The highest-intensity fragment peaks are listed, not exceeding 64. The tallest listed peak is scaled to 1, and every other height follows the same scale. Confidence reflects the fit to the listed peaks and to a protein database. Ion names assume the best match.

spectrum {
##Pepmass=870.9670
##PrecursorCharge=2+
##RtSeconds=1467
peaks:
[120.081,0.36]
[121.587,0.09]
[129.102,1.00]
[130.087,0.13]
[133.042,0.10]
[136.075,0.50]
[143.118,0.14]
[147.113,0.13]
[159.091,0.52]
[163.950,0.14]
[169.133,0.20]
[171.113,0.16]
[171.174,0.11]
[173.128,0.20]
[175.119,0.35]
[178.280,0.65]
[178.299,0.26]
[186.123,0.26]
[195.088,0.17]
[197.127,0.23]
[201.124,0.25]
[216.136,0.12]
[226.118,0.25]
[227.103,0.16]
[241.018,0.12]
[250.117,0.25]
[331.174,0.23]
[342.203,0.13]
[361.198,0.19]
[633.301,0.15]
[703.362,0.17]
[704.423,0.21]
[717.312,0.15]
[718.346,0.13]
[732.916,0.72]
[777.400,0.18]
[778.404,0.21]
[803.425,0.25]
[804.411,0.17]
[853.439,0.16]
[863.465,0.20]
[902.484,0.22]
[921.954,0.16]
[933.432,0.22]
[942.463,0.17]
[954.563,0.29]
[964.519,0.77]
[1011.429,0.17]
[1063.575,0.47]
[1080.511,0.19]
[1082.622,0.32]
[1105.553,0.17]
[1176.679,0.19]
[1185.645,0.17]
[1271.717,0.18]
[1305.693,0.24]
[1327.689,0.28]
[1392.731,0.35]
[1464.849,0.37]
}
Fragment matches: 175.12: y1; 863.47: y7; 964.52: y8; 1063.58: y9; 1176.68: y10; 1305.69: y11; 1392.73: y12; 778.40: y13^2; 186.12: b2; 777.40: b7; 331.17: b3-H2O; 120.08: Imm-F; 136.08: Imm-Y
Best match: GKYSELVTAFQTLQR
How sure: 99%
Other contenders: none
PTMs: none; Bond coverage: 8 of 14; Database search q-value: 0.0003; Protein: Golgin subfamily A member 4 (Golga4, Q91VW5); Protein's organism: Mus musculus; Residues the ladder does not order: G1-K2, A9-Q14

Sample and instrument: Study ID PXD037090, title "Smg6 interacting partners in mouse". The sample was obtained from Mus musculus. Conditions of this sample: material: chromatoid body from testis; genotype: control (Smg6 floxed, Ngn3-Cre negative); extract: DDX4 immunoprecipitation (chromatoid body isolation). Digestion enzyme: trypsin. MS2 spectra: HCD, acquired on LTQ Orbitrap Elite.